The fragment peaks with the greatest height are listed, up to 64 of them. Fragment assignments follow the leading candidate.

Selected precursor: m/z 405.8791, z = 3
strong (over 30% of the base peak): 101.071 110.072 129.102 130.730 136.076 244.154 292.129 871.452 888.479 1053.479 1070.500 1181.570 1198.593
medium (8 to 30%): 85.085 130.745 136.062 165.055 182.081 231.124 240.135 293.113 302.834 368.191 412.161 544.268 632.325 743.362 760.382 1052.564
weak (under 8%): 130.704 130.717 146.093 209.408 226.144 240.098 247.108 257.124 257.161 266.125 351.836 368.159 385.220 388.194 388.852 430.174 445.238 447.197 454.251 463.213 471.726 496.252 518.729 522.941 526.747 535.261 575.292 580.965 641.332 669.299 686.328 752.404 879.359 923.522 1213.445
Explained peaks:
- y1 +Y, 182.081
- y3 +HQ, 447.197
- y4 +K, 575.292
- y8^2+, 544.268
- b2 +KQ, 257.161
- b3 +Q, 385.220
- b5 +QQ, 641.332
- y2-H2O, 292.129
- y2-NH3, 293.113
- y3-NH3, 430.174
- y5-NH3, 686.328
- y7-NH3^2+, 471.726
- y8-NH3, 1070.500
- b2-NH3, 240.135
- b3-NH3, 368.191
- b4-NH3, 496.252
- b6-NH3, 752.404
- b7-H2O, 888.479
- b7-NH3^2+, 445.238
- Imm-Q, 101.071
- Imm-H, 110.072
- Imm-Y, 136.076
Candidate peptides: {"KQQQQKHQY": "99%"}
Calculated monoisotopic mass: 1214.6156 Da; Error: -0.1 ppm; Bonds covered: 6 of 8; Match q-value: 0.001; Protein: Eukaryotic translation initiation factor 3 subunit H (EIF3H, O15372); Location: 269-277; Organism: Homo sapiens; Neutral mass: 1214.615 Da; Order taken from the database: H7-Q8

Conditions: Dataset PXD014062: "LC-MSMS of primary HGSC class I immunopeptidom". The biological source of the sample is Homo sapiens. Recorded for this sample: material: ovarian tumor tissue; clinical group: high-grade serous ovarian carcinoma; extract: MHC class I immunoprecipitated peptides (W6/32). Which protease was used? None; the peptides were measured undigested. What were the spectra measured on? Q Exactive HF.